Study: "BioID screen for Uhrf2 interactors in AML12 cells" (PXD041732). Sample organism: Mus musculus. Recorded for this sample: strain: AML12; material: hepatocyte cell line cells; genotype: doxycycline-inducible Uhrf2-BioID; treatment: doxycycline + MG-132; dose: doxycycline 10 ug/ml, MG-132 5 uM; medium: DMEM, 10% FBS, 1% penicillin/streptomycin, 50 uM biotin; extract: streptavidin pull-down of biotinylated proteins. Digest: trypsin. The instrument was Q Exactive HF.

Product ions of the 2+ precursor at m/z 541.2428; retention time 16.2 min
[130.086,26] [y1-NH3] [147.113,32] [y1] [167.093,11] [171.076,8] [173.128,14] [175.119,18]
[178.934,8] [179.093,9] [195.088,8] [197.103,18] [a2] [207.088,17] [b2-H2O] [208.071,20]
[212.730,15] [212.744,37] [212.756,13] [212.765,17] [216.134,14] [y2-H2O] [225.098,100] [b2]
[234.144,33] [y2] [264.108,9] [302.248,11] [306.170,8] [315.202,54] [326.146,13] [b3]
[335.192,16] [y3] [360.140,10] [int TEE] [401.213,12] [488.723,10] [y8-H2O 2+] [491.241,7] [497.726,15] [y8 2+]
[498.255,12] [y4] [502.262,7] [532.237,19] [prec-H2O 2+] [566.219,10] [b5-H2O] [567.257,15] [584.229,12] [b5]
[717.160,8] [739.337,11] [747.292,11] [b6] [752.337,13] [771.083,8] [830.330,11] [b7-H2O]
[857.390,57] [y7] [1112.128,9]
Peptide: SHTEEYTSK (0.99)
Explained intensity: 55% | Organism: Mus musculus | Precursor neutral mass: 1080.471 Da | Order not shown by the fragments: none